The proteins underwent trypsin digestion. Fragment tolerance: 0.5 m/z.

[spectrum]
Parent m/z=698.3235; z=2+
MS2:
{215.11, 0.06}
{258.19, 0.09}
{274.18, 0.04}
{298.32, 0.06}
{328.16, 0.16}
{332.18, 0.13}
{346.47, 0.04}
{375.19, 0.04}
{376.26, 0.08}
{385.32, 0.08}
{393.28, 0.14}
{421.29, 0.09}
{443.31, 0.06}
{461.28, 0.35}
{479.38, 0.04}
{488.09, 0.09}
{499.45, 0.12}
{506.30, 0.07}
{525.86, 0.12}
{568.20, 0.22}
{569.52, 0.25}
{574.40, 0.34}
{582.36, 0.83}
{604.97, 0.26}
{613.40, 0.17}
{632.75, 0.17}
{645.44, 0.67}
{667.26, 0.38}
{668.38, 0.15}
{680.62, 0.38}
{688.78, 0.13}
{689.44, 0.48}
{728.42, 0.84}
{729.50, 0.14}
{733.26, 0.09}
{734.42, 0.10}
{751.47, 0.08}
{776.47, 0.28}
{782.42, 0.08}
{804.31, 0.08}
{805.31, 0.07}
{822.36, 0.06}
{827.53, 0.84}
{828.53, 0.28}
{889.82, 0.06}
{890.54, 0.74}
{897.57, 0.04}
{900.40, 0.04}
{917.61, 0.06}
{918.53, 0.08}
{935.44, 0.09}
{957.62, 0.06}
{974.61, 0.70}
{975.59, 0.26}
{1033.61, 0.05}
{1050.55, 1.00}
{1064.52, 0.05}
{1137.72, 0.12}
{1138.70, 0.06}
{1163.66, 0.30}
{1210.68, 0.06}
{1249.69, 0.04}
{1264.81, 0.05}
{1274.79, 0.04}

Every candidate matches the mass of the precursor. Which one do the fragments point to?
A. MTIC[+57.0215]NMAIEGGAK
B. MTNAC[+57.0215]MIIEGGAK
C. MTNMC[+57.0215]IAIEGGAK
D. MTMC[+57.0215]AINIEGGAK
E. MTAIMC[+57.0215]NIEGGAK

A
Counting the matched b and y ions gives 19 for A, 11 for B, 14 for C, 12 for D and 12 for E.

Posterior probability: 99%
Annotated peaks: y4 (332.18), y5 +E (461.28), y6 +I (574.40), y7 +A (645.44), y8 +M (776.47), y9 +N (890.54), y10 +C[+57.0215] (1050.55), y10 2+ (525.86), y11 +I (1163.66), y11 2+ (582.36), y12 +T (1264.81), y12 2+ (632.75), b4 (506.30), b6 +NM (751.47), b7 +A (822.36), b8 +I (935.44), b9 +E (1064.52), b12 +GGA (1249.69), y3-NH3 (258.19), y5-H2O (443.31), y10-NH3 (1033.61), b2-H2O (215.11), b3-H2O (328.16), b6-H2O (733.26), b6-NH3 (734.42), b7-H2O (804.31), b8-H2O (917.61), b8-NH3 (918.53), p-H2O 2+ (689.44)